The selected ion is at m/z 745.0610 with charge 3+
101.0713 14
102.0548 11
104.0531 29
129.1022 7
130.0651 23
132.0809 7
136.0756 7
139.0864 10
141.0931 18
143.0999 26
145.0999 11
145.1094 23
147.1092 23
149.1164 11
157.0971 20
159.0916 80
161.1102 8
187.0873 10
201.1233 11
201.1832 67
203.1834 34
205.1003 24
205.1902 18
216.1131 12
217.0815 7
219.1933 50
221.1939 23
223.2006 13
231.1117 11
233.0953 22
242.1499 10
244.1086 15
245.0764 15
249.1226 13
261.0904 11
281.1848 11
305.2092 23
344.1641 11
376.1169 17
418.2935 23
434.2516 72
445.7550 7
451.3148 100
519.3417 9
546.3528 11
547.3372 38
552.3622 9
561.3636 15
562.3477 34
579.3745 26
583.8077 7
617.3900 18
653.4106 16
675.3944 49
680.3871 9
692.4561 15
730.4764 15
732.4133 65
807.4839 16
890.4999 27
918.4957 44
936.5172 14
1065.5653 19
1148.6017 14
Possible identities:
1. [+304.2054]-ELQGWFTMEDLQK[+304.2054] (very strong, 99%)
Mods: an iTRAQ 8-plex tag on the N-terminus and an iTRAQ 8-plex tag on K13 | Chemical formula: C87[13C]14H157N23[15N]2O29S | Monoisotopic mass: 2232.1710 Da | Precursor error: -4.4 ppm | Intensity explained: 61% | Bonds covered: 11 of 12 | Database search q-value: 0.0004 | Species: Microcystis aeruginosa
Peak assignments: y(1) 451.31 | Imm-W 159.09 | b(1) 434.25 | b(4) 732.41 | b(3) 675.39 | b(5) 918.50 | b(2) 547.34 | y(2)-NH3 562.35 | Imm-M 104.05 | a(5) 890.50 | y(2) 579.37 | int. TM-CO 205.10 | tag ion 305.21 | int. TM 233.10 | b(6) 1065.57 | int. MED 376.12 | y(4) 807.48 | y(2)-H2O 561.36 | int. GW 244.11 | y(3) 692.46 | int. ED 245.08 | b(7)-H2O 1148.60 | y(5) 936.52 | Imm-Q 101.07 | int. FT 249.12 | int. GW-CO 216.11 | Imm-E 102.05 | int. FT-H2O 231.11 | int. ME 261.09 | int. LQ 242.15 | a(2) 519.34 | int. ED-CO 217.08

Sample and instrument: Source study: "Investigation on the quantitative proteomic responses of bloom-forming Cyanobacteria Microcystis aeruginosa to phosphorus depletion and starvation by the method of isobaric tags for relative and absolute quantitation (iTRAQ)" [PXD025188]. Taxonomy: Microcystis aeruginosa. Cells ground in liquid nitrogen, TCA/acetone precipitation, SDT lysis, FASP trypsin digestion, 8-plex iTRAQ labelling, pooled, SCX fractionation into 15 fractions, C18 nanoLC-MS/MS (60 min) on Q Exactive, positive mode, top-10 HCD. Conditions of this sample: strain: FACHB-905; material: cells; medium: BG-11 with varied phosphorus; time: 7 days; mixed conditions: phosphorus 5.4 mg/L (2 replicates), 0.054 mg/L (3 replicates), 0 mg/L (3 replicates); fraction: SCX fraction 5. Digestion of the proteins employed trypsin. Peptides were fragmented with HCD and the spectra were recorded on Q Exactive HF.